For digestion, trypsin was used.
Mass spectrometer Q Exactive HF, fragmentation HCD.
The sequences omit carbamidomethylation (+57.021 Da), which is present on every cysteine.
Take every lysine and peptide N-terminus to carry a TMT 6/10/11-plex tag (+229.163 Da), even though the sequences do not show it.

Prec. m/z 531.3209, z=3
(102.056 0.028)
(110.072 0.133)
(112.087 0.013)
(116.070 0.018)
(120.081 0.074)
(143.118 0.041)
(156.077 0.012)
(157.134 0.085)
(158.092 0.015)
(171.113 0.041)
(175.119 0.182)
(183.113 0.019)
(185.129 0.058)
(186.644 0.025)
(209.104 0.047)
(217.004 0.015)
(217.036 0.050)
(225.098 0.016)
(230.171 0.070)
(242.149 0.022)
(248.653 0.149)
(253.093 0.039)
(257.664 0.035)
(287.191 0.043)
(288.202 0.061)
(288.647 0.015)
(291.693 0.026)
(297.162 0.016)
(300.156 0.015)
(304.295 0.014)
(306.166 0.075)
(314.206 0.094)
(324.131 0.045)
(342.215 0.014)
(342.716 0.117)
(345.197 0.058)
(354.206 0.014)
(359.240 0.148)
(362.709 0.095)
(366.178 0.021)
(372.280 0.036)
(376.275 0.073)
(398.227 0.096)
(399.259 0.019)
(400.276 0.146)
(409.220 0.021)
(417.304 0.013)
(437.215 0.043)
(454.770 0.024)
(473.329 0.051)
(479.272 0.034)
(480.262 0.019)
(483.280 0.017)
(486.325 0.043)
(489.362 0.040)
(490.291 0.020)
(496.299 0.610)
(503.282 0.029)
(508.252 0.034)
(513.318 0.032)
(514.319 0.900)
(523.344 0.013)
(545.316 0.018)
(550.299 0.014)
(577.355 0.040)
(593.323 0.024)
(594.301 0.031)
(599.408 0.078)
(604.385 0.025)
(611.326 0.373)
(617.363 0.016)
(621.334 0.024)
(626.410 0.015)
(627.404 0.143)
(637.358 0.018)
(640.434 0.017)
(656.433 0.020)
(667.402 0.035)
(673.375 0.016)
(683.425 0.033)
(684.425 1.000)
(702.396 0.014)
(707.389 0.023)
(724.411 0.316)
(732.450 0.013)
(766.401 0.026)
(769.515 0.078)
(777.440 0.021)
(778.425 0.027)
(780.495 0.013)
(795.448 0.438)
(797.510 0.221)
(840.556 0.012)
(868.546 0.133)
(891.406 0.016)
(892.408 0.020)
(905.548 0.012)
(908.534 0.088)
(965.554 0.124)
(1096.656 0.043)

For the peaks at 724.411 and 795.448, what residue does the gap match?
The residue matching the gap of 71.037 is alanine (A), residue mass 71.037.

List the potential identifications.
GLNLGLALDHALR
Confidence in the match: 0.99
Close rivals: none

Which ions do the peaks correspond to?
{"110.072": "imm. H", "112.087": "imm. R-NH3", "143.118": "internal-LG-CO", "157.134": "internal-LA-CO", "158.092": "y1-NH3", "171.113": "internal-LG", "175.119": "y1", "185.129": "internal-LA", "209.104": "internal-HA", "225.098": "internal-DH-CO", "230.171": "cleaved tag", "242.149": "internal-GLA", "248.653": "y4++", "253.093": "internal-DH", "287.191": "b1", "288.202": "y2", "297.162": "y5-H2O++", "300.156": "internal-ALD", "306.166": "y5++", "324.131": "internal-DHA", "342.215": "y3-NH3", "359.240": "y3", "362.709": "y6++", "366.178": "internal-LDH", "372.280": "a2", "398.227": "y7++", "400.276": "b2", "437.215": "internal-ALDH", "454.770": "y8++", "479.272": "y4-NH3", "483.280": "y9++", "486.325": "a3", "496.299": "y4", "514.319": "b3", "594.301": "y5-NH3", "599.408": "a4", "611.326": "y5", "617.363": "b10++", "627.404": "b4", "656.433": "a5", "667.402": "b5-NH3", "684.425": "b5", "707.389": "y6-NH3", "724.411": "y6", "769.515": "a6", "777.440": "y7-H2O", "778.425": "y7-NH3", "795.448": "y7", "797.510": "b6", "840.556": "a7", "868.546": "b7", "908.534": "y8", "965.554": "y9", "1096.656": "b9"}